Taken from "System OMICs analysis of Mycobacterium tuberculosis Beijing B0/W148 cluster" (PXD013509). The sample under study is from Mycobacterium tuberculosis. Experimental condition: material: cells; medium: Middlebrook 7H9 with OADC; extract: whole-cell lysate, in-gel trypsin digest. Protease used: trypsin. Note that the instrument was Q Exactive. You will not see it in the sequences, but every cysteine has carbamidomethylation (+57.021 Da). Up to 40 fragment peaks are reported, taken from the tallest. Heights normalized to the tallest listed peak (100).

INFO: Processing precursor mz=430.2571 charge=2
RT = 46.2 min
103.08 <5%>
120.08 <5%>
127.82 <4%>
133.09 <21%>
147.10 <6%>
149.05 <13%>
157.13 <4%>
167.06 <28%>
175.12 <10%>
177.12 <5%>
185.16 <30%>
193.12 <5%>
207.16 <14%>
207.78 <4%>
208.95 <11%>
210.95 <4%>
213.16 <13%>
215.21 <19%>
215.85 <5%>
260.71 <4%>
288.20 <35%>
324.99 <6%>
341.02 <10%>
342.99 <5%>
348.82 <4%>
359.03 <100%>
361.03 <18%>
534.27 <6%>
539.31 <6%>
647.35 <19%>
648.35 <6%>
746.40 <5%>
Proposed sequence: LVIMDLR
Estimated probability: 0.98
Also possible: none found
PTMs: none
Chemical formula: C38H70N10O10S
Explained intensity: 26%
Bonds covered: 4 of 6
Peaks accounted for: 175.12 = y1, 185.16 = a2, 213.16 = b2, 288.20 = y2, 534.27 = y4, 647.35 = y5